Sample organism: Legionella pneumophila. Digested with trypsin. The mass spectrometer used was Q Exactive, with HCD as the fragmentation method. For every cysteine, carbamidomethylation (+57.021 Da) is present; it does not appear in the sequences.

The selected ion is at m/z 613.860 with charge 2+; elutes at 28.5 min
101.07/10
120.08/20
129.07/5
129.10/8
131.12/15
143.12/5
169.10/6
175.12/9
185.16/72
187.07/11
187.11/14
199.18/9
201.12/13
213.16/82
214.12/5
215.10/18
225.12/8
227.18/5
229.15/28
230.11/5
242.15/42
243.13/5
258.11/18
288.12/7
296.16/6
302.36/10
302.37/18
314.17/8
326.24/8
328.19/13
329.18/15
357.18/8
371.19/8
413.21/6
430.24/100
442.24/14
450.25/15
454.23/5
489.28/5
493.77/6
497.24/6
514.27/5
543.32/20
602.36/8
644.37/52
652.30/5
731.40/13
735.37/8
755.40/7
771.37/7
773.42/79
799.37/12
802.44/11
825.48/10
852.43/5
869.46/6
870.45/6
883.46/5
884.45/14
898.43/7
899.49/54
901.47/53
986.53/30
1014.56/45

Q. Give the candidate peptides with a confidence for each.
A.
- VLLQETIPTGR, probability 99%

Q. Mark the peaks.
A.
- y1, 175.12
- y4, 430.24
- y5, 543.32
- y6, 644.37
- y7, 773.42
- y8, 901.47
- y9, 1014.56
- b2, 213.16
- b3, 326.24
- y4-NH3, 413.21
- y7-H2O, 755.40
- y8-H2O, 883.46
- y8-NH3, 884.45
- y8-H2O(2+), 442.24
- a2, 185.16
- int. LL-CO, 199.18
- int. LL, 227.18
- int. QE-CO, 230.11
- int. LQ, 242.15
- int. QE, 258.11
- int. LQE, 371.19
- imm. Q, 101.07

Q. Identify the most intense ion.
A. The peak at m/z 430.24 is assigned to y4, which represents the last 4 residues (PTGR), charge 1+.

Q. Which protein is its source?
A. Fe-S protein (JBJ86_12340, A0AAN5PL69), residues 139 to 149; number of other genes with the same peptide: 5.

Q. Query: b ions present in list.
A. b2 and b3.

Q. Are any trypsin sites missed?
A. Missed sites: 0.